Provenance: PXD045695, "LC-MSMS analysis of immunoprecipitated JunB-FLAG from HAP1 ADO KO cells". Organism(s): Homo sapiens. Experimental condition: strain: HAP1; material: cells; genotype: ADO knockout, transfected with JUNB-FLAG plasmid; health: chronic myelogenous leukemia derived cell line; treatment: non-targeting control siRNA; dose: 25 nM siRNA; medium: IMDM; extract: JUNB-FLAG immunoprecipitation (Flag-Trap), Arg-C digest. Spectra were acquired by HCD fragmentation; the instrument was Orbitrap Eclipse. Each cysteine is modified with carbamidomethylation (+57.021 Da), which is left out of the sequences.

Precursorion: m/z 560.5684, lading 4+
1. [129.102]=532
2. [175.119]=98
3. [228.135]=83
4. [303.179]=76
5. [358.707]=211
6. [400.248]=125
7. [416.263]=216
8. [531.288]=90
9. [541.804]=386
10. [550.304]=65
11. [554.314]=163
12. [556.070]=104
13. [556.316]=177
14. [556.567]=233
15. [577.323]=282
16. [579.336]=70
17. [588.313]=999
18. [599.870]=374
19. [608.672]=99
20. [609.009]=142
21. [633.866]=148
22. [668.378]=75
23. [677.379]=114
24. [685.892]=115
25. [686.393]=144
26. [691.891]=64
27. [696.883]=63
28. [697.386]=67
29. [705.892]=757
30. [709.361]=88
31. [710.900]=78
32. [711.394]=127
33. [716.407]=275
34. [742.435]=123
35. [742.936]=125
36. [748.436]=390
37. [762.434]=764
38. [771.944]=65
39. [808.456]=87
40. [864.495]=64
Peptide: REVERVVVDALSGLKGDLAGR - 99%
Modified residues: none; Molecular formula: C95H167N31O31; Explained intensity: 66%; Backbone bonds with an ion: 11 of 20; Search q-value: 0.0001; Source protein: Creatine kinase U-type, mitochondrial (CKMT1A, P12532); Residues: 185-205; Taxon: Homo sapiens; Measured neutral mass: 2238.244 Da
Peak annotations: 175.119 [y1]; 303.179 [y3]; 358.707 [y7++]; 416.263 [y4]; 531.288 [y5]; 541.804 [b9++]; 556.070 [precursor-H2O++++]; 556.316 [precursor-NH3++++]; 556.567 [precursor-NH3++++ M+1]; 577.323 [b10++]; 579.336 [y12++]; 588.313 [y6]; 608.672 [b17+++]; 609.009 [b17+++ M+1]; 633.866 [b11++]; 668.378 [b12-H2O++]; 677.379 [b12++]; 696.883 [b13-H2O++]; 697.386 [b13-H2O++ M+1]; 705.892 [b13++]; 716.407 [y7]; 762.434 [b14++]